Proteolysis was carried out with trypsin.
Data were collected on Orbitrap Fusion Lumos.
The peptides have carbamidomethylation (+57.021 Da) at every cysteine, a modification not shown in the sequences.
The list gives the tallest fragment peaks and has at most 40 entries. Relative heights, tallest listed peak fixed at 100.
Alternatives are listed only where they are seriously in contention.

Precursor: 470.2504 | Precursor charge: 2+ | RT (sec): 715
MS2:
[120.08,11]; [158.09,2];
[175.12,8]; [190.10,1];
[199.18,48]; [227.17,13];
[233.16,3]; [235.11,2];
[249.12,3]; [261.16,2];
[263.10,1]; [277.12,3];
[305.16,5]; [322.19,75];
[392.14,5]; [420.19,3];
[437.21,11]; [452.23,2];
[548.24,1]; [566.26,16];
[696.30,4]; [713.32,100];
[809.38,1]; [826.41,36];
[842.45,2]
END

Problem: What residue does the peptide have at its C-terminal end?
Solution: R, that is, arginine.

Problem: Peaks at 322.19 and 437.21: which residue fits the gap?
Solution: The two peaks differ by 115.02; this matches aspartate (D), residue mass 115.03.

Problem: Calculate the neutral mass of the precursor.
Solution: The m/z less the proton mass (1.00728), all multiplied by 2, is 938.486 Da.

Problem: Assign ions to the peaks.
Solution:
175.12 y1 +R
322.19 y2 +F
437.21 y3 +D
566.26 y4 +E
713.32 y5 +F
826.41 y6 +L
227.17 b2 +IL
158.09 y1-NH3
305.16 y2-NH3
420.19 y3-NH3
548.24 y4-H2O
696.30 y5-NH3
809.38 y6-NH3
199.18 a2
233.16 int LF-CO
235.11 int DF-CO
249.12 int FE-CO
261.16 int LF
263.10 int DF
277.12 int FE
392.14 int FED
120.08 imm(F)

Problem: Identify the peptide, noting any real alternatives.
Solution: ILFEDFR
Confidence: high, 99%

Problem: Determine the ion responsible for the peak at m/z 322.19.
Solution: mz=322.19; ion=y2; description=the last 2 residues (FR), charge 1+